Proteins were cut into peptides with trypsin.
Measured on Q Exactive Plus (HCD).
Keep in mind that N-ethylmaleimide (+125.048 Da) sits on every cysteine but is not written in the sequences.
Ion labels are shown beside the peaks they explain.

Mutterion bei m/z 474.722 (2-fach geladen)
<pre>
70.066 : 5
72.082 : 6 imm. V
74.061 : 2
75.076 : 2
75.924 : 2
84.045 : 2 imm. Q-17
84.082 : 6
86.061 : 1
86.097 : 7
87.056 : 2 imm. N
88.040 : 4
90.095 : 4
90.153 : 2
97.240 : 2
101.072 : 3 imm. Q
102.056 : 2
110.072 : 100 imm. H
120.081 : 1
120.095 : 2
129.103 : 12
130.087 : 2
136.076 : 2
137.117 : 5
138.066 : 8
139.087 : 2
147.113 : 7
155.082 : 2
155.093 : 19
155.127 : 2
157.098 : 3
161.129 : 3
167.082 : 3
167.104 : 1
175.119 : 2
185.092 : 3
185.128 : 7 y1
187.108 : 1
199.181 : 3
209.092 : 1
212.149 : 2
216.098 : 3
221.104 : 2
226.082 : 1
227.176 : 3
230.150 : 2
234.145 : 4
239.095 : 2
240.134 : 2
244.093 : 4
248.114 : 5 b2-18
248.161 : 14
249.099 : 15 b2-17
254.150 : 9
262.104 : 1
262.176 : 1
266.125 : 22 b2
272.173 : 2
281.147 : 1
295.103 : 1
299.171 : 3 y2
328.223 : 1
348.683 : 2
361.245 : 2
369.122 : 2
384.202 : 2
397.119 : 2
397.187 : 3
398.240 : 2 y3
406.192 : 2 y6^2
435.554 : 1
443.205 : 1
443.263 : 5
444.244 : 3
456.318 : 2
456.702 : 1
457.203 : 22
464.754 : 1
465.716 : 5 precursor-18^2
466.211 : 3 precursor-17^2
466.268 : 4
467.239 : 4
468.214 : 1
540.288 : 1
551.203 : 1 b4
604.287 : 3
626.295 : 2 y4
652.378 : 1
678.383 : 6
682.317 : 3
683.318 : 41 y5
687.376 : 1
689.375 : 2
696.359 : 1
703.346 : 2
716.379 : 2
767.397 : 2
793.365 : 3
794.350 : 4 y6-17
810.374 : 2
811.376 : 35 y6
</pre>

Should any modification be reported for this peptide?
Yes, the peptide bears a heavy SILAC label on R7.

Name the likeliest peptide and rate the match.
HQGCVNR[Label:13C(6)15N(4)] [almost certain]

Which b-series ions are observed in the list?
b2 and b4.

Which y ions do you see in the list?
y1, y2, y3, y4, y5 and y6.

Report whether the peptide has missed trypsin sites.
Zero missed sites.